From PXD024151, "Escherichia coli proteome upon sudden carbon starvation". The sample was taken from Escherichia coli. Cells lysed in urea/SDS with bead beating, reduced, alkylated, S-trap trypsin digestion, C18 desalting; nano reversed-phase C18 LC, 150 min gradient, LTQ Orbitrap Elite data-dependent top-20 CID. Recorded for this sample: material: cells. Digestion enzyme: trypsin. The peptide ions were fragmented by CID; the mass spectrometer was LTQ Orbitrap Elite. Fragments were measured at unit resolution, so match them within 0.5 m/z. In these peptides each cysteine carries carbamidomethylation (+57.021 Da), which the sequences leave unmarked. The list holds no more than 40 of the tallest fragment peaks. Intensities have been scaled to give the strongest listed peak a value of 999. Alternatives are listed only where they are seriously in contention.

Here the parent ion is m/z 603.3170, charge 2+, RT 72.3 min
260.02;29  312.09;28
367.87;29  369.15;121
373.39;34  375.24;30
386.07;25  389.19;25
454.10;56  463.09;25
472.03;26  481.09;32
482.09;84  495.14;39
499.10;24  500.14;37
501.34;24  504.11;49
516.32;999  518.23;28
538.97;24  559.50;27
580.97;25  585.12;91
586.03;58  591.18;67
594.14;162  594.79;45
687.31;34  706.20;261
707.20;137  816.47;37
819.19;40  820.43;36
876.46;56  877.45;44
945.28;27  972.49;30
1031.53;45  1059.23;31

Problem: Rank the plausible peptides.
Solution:
  SSPGGLLNM[+15.9949]VSK - confident

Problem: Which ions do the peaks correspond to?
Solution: y10^2 516.32, b5 386.07, b6 499.10, b10 972.49, b5-NH3 369.15, b6-H2O 481.09, b6-NH3 482.09